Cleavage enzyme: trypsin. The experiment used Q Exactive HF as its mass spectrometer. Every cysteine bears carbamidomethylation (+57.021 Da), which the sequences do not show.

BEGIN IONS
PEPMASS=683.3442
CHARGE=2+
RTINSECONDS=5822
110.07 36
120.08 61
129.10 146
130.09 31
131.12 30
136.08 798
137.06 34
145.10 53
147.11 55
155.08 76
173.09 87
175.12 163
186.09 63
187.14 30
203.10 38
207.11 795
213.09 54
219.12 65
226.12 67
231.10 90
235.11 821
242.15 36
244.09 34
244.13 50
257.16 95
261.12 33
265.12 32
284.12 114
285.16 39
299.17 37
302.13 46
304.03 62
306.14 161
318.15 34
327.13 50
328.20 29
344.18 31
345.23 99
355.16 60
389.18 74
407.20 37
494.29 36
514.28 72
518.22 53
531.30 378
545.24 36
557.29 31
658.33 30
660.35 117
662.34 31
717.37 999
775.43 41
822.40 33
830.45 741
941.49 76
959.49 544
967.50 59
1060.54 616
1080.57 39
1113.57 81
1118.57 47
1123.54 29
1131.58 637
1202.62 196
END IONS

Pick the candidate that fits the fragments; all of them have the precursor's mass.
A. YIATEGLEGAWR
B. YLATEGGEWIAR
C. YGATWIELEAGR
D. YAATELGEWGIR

The answer is D. For the b and y ions, the match counts are 2 for A, 2 for B, 2 for C and 13 for D.

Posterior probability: 99%
Fragment matches: 175.12 (y1) | 345.23 (y3) | 531.30 (y4) | 660.35 (y5) | 717.37 (y6) | 830.45 (y7) | 959.49 (y8) | 1060.54 (y9) | 1131.58 (y10) | 1202.62 (y11) | 235.11 (b2) | 306.14 (b3) | 407.20 (b4) | 328.20 (y3-NH3) | 514.28 (y4-NH3) | 941.49 (y8-H2O) | 1113.57 (y10-H2O) | 557.29 (y10-H2O^2+) | 389.18 (b4-H2O) | 518.22 (b5-H2O) | 207.11 (a2) | 145.10 (int. AT-CO) | 155.08 (int. AT-H2O) | 173.09 (int. AT) | 203.10 (int. TE-CO) | 213.09 (int. TE-H2O) | 226.12 (int. AAT-H2O) | 231.10 (int. TE) | 244.13 (int. AAT) | 284.12 (int. ATE-H2O) | 302.13 (int. ATE) | 344.18 (int. TEL) | 136.08 (Imm-Y)